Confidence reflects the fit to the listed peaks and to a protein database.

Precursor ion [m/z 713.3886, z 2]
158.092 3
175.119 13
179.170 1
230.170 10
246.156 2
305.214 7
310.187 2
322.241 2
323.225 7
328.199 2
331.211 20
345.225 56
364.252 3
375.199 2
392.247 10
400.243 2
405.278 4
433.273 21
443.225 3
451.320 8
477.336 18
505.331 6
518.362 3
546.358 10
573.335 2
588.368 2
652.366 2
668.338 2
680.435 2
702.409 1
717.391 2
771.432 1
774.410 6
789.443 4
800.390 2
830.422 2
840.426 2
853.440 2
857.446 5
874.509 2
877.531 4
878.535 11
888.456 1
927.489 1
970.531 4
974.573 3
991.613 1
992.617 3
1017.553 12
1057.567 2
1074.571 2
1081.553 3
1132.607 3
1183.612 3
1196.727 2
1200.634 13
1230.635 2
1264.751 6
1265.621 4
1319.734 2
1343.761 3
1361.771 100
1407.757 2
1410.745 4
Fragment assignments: y1 +R at 175.119, y3 +GL at 345.225, y5 +ID at 573.335, y7 +GS at 717.391, y8 +G at 774.410, b1 +(+304.21)-S at 392.247, b2 +I at 505.331, b3 +M(+15.99) at 652.366, b6 +GGS at 853.440, b8 +ID at 1081.553, y1-NH3 at 158.092, y3-NH3 at 328.199, y4-NH3 at 443.225, y9-CH4SO at 857.446, y10-CH4SO at 970.531, b3-CH4SO at 588.368, b5-CH4SO at 702.409, b6-CH4SO at 789.443, b8-CH4SO at 1017.553, b9-CH4SO at 1074.571, a1 at 364.252, a2 at 477.336, tag ion at 305.214
Peptide: (+304.21)-SIM(+15.99)GGSIDGLR
Estimated probability: 0.99
Competing matches: nothing close
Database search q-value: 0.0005; Protein: Protein transport protein Sec31A (Sec31a, Q3UPL0); Location: 332-342; Taxon: Mus musculus; Neutral mass: 1424.763 Da

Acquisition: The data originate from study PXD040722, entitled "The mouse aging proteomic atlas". The sample was prepared from Mus musculus. Sample details: strain: C57BL/6J; genotype: wild type; mixed in run: ages 6, 15, 24 and 30 months. The digest was prepared with trypsin. Note that the instrument was Orbitrap Fusion Lumos.